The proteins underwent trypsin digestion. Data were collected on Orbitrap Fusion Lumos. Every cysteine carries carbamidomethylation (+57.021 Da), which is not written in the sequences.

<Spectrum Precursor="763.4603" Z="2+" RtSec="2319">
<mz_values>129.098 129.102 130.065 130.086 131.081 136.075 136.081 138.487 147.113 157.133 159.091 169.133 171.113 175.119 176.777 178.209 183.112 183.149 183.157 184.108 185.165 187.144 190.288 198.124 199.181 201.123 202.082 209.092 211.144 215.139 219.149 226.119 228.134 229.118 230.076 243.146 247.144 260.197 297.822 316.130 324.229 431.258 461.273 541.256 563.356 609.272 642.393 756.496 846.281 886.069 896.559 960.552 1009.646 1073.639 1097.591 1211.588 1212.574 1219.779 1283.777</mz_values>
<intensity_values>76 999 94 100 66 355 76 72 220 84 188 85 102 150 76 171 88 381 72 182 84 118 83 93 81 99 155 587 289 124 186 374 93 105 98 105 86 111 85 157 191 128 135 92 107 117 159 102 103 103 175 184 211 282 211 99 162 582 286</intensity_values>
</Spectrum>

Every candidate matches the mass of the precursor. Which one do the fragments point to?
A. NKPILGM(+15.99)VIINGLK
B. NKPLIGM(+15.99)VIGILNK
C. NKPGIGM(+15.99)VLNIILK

A
Ion matches (b and y): 9 for A, 7 for B and 5 for C.

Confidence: 99%
Fragment matches: 129.102 y1-H2O | 1219.779 y12-CH4SO | 226.119 b2-NH3 | 1283.777 y12 | 1073.639 y10 | 147.113 y1 | 1009.646 y10-CH4SO | 324.229 int PIL | 960.552 y9 | 896.559 y9-CH4SO | 642.393 y12^2 | 431.258 y4 | 260.197 y2 | 243.146 b2 | 756.496 y7 | 130.086 y1-NH3